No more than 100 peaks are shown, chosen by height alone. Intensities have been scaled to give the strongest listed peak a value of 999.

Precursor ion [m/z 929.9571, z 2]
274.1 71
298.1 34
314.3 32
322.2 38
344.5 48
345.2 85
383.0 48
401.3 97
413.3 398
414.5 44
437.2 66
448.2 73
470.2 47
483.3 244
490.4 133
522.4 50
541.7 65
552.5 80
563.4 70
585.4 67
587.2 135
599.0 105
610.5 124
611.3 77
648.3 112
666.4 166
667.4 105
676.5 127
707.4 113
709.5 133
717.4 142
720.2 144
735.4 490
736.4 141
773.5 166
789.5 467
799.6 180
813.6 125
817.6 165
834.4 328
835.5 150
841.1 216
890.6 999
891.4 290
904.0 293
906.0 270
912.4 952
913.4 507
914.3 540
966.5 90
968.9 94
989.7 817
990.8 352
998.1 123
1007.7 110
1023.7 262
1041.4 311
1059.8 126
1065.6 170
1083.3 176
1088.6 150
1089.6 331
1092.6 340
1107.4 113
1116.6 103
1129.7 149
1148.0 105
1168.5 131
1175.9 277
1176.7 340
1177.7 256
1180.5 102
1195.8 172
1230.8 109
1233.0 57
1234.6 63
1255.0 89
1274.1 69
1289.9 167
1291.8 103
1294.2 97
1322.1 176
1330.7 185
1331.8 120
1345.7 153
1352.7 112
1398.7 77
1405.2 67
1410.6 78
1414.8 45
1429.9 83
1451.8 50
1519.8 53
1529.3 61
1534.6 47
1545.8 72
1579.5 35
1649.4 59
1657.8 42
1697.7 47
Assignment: EPLDDGGSVVTNYVVER[+10.0083]
Conf.: high
Chemical formula: C73[13C]6H125N17[15N]4O30
Theoretical neutral mass: 1857.8984 Da
Mass error: +0.7 ppm
Intensity explained: 28%
Bond coverage: 9 of 16
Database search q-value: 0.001
Protein: Titin (Ttn, A2ASS6)
Organism: Mus musculus
Observed mass: 1857.900 Da
Order not shown by the fragments: E1-L3, N12-V14, E16-R17
Matched peaks: y7+ 890.6; y8+ 989.7; y6+ 789.5; y3+ 413.3; y8+ isotope 990.8; y7+ isotope 891.4; y10+ 1175.9; b13-NH3+ 1330.7; y12+ 1289.9; b7-H2O+ 666.4; y9+ 1088.6; b13-NH3+ isotope 1331.8; b15+ 1545.8; b4-H2O+ 437.2; y14+ 1519.8; y3+ isotope 414.5; b16-NH3+ 1657.8; b3-H2O+ 322.2; y2+ 314.3

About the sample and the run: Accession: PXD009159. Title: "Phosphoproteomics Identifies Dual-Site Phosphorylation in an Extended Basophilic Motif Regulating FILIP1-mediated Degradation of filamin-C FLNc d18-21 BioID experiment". The sample was obtained from Mus musculus. The study asks which proteins lie close to the filamin-C (FLNc) Ig-like domains 18-21, including its unique insert, in contracting mouse myotubes, using quantitative BioID. SILAC-labelled C2 myotubes expressing BirA* alone, BirA*-FLNc d18-21 with biotin, or BirA*-FLNc d18-21 without biotin were mixed 1:1:1 before streptavidin pull-down. Experimental condition: strain: C2; material: myotubes; treatment: electrical pulse stimulation 4 h; time: differentiation day 4; extract: streptavidin pull-down of biotinylated proteins; mixed conditions: BirA* control, BirA*-FLNc d18-21 with biotin, BirA*-FLNc d18-21 without biotin. The sample was digested using trypsin. MS used: LTQ Orbitrap Elite. Fragment tolerance: 0.5 m/z.